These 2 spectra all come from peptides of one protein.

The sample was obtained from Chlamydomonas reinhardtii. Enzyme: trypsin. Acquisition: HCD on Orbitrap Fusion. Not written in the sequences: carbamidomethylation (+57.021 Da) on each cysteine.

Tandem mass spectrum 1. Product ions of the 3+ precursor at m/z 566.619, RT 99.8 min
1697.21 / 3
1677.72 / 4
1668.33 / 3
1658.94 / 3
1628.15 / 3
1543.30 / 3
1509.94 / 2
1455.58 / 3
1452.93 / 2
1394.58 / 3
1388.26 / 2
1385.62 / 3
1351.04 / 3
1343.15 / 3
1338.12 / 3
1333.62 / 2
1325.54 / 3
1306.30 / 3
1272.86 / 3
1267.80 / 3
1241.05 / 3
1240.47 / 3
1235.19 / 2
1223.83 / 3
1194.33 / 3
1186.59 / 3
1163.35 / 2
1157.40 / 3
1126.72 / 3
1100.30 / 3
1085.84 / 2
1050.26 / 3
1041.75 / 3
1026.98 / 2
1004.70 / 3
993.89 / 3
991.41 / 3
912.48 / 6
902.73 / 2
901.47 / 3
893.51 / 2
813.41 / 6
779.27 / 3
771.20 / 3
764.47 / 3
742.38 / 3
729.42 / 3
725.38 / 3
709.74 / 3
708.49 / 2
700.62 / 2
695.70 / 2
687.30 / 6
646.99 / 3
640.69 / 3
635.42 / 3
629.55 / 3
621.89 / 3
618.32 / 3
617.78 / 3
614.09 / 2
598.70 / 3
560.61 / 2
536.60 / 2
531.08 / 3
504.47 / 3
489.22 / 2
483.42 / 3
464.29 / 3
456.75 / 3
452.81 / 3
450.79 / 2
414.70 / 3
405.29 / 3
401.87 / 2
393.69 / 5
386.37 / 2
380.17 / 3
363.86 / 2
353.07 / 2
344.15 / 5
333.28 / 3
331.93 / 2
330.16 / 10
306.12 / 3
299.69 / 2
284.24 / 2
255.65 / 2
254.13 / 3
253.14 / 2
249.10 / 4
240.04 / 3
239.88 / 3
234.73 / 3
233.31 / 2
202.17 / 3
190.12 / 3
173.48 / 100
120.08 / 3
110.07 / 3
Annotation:
m/z 464.29: y4
m/z 742.38: y6
m/z 813.41: y7
m/z 912.48: y8
m/z 725.38: y13(2+)
m/z 249.10: b2
m/z 306.12: b3
m/z 687.30: b6
m/z 344.15: b6(2+)
m/z 393.69: b7(2+)
m/z 617.78: b11(2+)
m/z 560.61: precursor-H2O(3+)
m/z 110.07: imm(H)
m/z 120.08: imm(F)
First choice: (-17.03)-QHGPFHVVAYDFGIK
Confidence: 0.99
Other contenders: -

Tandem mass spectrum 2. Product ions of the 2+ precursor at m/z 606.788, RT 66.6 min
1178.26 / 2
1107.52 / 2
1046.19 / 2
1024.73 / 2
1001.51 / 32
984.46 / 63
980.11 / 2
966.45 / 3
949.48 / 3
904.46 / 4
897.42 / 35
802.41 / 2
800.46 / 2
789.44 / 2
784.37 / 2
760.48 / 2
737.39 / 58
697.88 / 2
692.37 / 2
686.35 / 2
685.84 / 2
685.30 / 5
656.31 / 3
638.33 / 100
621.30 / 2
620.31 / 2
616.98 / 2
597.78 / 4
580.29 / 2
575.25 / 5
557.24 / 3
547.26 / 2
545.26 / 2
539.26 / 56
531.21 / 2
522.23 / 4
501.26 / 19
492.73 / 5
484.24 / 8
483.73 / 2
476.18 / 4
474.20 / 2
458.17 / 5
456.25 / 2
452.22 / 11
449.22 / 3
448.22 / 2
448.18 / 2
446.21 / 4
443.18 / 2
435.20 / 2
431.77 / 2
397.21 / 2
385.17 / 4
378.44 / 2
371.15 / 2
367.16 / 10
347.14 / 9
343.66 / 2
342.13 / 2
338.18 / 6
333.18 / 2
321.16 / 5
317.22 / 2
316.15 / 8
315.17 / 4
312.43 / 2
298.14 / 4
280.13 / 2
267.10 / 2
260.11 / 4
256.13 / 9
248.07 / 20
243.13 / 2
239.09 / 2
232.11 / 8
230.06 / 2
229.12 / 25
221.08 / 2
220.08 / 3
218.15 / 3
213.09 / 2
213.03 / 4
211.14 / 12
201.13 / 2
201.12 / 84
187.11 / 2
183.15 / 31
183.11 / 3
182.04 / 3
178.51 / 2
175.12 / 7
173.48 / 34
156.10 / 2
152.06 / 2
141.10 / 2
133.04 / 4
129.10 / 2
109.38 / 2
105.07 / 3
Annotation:
m/z 175.12: y1
m/z 338.18: y2
m/z 452.22: y3
m/z 539.26: y4
m/z 638.33: y5
m/z 737.39: y6
m/z 897.42: y7
m/z 449.22: y7(2+)
m/z 984.46: y8
m/z 492.73: y8(2+)
m/z 229.12: b2
m/z 316.15: b3
m/z 476.18: b4
m/z 575.25: b5
m/z 321.16: y2-NH3
m/z 435.20: y3-NH3
m/z 522.23: y4-NH3
m/z 620.31: y5-H2O
m/z 621.30: y5-NH3
m/z 966.45: y8-H2O
m/z 483.73: y8-H2O(2+)
m/z 298.14: b3-H2O
m/z 458.17: b4-H2O
m/z 557.24: b5-H2O
m/z 656.31: b6-H2O
m/z 201.12: a2
m/z 448.18: a4
m/z 547.26: a5
m/z 597.78: precursor-H2O(2+)
m/z 187.11: int VS
m/z 220.08: int SC-CO
m/z 230.06: int SC-H2O
m/z 232.11: int CV-CO
m/z 248.07: int SC
m/z 260.11: int CV
m/z 347.14: int SCV
m/z 446.21: int SCVV
m/z 133.04: imm(C(cam))
First choice: DLSCVVSNYR
Confidence: 0.99
Other contenders: -

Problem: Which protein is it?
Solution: Carbamoyl phosphate synthase arginine-specific small chain (CHLRE_06g308500v5, A8IMN5).

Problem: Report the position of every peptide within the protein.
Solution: DLSCVVSNYR (162-171), QHGPFHVVAYDFGIK (266-280).

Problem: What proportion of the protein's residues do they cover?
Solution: The covered part amounts to 25 of 461 residues (5%).